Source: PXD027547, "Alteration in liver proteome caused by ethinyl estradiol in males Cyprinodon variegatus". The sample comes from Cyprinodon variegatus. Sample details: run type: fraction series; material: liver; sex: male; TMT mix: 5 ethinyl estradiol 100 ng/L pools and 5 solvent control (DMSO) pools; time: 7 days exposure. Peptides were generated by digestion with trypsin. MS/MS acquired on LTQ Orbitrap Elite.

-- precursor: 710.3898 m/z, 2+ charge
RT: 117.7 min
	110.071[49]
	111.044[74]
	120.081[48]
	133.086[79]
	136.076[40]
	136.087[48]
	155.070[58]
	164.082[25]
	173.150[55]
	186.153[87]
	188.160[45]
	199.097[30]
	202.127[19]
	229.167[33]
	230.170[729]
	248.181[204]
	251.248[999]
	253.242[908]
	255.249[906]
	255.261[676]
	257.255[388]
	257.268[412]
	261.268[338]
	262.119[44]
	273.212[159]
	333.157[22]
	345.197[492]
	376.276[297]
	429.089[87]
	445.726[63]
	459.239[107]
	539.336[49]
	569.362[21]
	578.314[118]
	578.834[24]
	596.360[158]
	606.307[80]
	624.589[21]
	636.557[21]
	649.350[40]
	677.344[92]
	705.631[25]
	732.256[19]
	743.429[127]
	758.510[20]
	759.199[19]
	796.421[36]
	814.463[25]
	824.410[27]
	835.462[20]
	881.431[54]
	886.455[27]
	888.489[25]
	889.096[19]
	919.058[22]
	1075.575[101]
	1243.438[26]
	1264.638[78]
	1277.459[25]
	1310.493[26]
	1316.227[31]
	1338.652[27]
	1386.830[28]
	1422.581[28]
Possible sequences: {"(tmt)-N(deam)NFAFGYK(tmt)": "99%"}
Formula: C62[13C]8H100N12[15N]2O17
Precursor mass error: +3.6 ppm
Share of listed intensity explained: 29%
Backbone bonds with an ion: 7 of 7
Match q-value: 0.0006
Protein's organism: Cyprinodon variegatus
Measured neutral mass: 1418.765 Da
Stretches of unproven order: none
Peaks accounted for: {"immonium F": 120.081, "immonium Y": 136.076, "tag ion": 230.170, "internal NFA": 333.157, "b1": 345.197, "y1": 376.276, "b2": 459.239, "y2": 539.336, "a3": 578.314, "y3": 596.360, "b3": 606.307, "a4": 649.350, "b4": 677.344, "y4": 743.429, "a5": 796.421, "y5": 814.463, "b5": 824.410, "b6": 881.431, "y7": 1075.575}